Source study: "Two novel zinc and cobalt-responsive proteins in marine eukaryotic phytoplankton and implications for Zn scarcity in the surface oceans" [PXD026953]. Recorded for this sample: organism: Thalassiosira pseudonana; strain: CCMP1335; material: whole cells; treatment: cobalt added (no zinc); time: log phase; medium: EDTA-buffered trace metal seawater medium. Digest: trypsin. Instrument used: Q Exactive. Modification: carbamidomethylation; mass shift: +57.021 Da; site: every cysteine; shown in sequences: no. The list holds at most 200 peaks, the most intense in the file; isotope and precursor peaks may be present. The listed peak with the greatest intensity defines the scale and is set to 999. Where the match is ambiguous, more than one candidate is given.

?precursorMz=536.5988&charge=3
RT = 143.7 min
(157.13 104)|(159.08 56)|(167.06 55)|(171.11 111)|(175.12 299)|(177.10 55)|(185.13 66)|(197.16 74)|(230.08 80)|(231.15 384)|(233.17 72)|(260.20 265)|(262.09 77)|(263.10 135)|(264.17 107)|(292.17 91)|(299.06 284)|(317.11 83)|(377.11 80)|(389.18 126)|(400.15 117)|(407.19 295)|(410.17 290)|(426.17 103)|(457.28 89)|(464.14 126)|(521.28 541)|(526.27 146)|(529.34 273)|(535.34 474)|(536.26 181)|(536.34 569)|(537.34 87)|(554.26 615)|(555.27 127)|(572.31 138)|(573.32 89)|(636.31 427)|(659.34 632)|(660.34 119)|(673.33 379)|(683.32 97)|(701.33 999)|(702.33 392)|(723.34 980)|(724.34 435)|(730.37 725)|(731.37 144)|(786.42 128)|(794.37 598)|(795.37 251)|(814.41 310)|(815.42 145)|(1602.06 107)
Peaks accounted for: 260.20 is y2 +IK | 521.28 is y4 +NM(ox) | 636.31 is y5 +D | 723.34 is y6 +S | 794.37 is y7 +A | 292.17 is b2 +KY | 407.19 is b3 +D | 554.26 is b4 +F | 701.33 is b5 +F | 814.41 is b6 +L | 457.28 is y4-CH4SO | 572.31 is y5-CH4SO | 659.34 is y6-CH4SO | 730.37 is y7-CH4SO | 389.18 is b3-H2O | 683.32 is b5-H2O | 264.17 is a2 | 526.27 is a4 | 673.33 is a5 | 786.42 is a6 | 157.13 is int LA-CO | 159.08 is int AS | 185.13 is int LA | 230.08 is int DN | 262.09 is int NM(ox) | 263.10 is int DF | 317.11 is int SDN | 377.11 is int DNM(ox) | 410.17 is int DFF | 426.17 is int YDF | 464.14 is int SDNM(ox) | 555.27 is b4 isotope | 660.34 is y6-CH4SO isotope | 702.33 is b5 isotope | 724.34 is y6 isotope | 731.37 is y7-CH4SO isotope | 795.37 is y7 isotope | 815.42 is b6 isotope
Rank 1: KYDFFLASDNM(ox)IK [99%]
Mods: oxidation on M11; Theoretical neutral mass: 1606.7701 Da; Precursor mass error: +2.8 ppm; Share of listed intensity explained: 76%; Cleavages seen: 9 of 12; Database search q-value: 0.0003; Protein: 60S ribosomal protein L10A (RPL1, B8C5C3); Protein positions: 118-130; Measured neutral mass: 1606.775 Da; Order not fixed by the main ion series: K1-Y2, N10-M11, I12-K13